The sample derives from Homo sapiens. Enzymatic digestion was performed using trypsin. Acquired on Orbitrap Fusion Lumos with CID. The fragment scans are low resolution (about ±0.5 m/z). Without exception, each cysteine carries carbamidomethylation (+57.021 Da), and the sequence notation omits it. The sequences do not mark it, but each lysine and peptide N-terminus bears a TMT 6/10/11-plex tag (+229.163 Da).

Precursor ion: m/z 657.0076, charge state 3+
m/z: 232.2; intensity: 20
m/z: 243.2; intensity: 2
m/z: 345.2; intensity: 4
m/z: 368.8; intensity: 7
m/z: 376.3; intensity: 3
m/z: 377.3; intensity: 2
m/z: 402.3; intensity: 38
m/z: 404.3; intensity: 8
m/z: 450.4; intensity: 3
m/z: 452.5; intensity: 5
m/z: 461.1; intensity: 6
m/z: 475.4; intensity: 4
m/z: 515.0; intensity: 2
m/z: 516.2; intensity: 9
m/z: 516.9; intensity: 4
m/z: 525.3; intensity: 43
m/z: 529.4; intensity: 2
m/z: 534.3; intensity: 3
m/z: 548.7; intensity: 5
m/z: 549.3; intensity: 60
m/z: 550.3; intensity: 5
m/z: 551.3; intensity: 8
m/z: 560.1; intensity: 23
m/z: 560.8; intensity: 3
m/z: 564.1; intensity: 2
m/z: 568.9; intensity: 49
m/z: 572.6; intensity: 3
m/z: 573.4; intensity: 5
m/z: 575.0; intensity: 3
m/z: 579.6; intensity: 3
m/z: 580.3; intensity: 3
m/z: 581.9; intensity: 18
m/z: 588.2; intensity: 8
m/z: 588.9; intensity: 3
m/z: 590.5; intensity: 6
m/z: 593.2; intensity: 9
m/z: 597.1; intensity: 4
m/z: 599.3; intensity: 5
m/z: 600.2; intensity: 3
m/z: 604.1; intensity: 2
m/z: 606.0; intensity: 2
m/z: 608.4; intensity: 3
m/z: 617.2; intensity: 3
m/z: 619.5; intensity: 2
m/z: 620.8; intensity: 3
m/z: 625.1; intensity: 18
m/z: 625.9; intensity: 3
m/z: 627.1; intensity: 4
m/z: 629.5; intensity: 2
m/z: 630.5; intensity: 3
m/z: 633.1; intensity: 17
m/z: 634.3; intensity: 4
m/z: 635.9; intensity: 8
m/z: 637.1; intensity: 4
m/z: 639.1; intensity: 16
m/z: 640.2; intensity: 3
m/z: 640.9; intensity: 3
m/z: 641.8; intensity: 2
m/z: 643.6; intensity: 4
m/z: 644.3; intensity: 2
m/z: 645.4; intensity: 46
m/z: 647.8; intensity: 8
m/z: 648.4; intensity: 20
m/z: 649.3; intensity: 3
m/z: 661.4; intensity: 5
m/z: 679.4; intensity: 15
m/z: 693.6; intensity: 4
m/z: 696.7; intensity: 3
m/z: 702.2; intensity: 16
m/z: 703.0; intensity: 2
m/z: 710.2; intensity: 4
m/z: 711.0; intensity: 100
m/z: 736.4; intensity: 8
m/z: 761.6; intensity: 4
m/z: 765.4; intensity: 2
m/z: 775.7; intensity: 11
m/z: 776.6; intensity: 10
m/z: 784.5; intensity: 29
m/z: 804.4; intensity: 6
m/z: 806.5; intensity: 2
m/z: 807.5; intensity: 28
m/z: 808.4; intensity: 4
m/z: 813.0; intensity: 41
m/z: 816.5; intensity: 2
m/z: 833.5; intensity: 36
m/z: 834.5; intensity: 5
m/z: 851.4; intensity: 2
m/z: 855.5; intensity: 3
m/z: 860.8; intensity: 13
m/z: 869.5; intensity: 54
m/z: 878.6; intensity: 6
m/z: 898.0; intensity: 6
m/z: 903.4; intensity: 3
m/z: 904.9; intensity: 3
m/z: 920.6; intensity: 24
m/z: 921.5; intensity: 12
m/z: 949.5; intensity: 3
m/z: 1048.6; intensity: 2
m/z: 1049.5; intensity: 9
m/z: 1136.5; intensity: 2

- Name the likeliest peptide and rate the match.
  GYTQGANQSGQVFGLGR, probability 0.99

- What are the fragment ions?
  y2 = 232.2, y3 = 345.2, y4 = 402.3, b8²⁺ or y10²⁺ = 525.3, y5 = 549.3, y5 13C = 550.3, b3 = 551.3, b9²⁺ = 568.9, y11²⁺ = 581.9, y6 = 648.4, y6 13C = 649.3, b4 = 679.4, b12²⁺ = 711.0, b5 = 736.4, b13-H2O²⁺ = 775.7, b13²⁺ = 784.5, b6 = 807.5, b6 13C = 808.4, b14²⁺ = 813.0, y8 = 833.5, y8 13C = 834.5, b15²⁺ = 869.5, y9 = 920.6, y10 = 1048.6, b8 = 1049.5, b9 = 1136.5

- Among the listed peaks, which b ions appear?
  b3, b4, b5, b6, b8, b9, b12, b13, b14 and b15.